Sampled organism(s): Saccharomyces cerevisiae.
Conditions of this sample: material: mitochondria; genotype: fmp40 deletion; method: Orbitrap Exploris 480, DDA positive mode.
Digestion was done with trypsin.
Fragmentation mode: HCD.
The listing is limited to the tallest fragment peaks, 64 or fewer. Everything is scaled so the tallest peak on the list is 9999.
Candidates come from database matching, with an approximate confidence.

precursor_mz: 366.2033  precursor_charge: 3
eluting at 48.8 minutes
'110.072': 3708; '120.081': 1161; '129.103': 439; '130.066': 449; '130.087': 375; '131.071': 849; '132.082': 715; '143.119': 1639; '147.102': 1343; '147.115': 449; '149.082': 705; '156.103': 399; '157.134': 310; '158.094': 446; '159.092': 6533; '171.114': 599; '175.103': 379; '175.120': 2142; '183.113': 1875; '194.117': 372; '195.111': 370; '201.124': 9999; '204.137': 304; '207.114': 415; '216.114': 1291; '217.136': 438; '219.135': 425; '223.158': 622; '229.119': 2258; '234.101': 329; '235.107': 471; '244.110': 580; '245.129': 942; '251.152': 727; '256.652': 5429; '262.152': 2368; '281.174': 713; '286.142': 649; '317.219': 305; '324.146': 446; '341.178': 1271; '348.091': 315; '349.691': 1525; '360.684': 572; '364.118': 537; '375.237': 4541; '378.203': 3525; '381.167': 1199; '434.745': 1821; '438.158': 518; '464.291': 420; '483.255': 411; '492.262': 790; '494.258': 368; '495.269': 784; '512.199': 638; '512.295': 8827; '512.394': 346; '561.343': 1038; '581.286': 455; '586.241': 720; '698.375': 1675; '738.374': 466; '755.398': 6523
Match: LDLGWHLSR
P(correct): 0.99
Not ruled out: none
Mods: none | Elemental formula: C50H77N15O13 | Monoisotopic mass: 1095.5825 Da | Mass error: +5.0 ppm | Share of listed intensity explained: 78% | Bond coverage: 8 of 8 | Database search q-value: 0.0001 | Source protein: Iron-sulfur clusters transporter ATM1, mitochondrial (ATM1, P40416) | Position in protein: 201-209 | Species: Saccharomyces cerevisiae | Observed mass: 1095.588 Da | Stretches of unproven order: none
Peak annotations:
175.120,y1 +R
262.152,y2 +S
375.237,y3 +L
512.295,y4 +H
256.652,y4(2+)
698.375,y5 +W
349.691,y5(2+)
755.398,y6 +G
378.203,y6(2+)
434.745,y7(2+) +L
492.262,y8(2+) +D
229.119,b2 +LD
158.094,y1-NH3
495.269,y4-NH3
341.178,y5-NH3(2+)
738.374,y6-NH3
483.255,y8-H2O(2+)
201.124,a2
143.119,int. LG-CO
171.114,int. LG
216.114,int. GW-CO
223.158,int. HL-CO
244.110,int. GW
251.152,int. HL
286.142,int. DLG
324.146,int. WH
381.167,int. GWH
110.072,imm(H)
159.092,imm(W)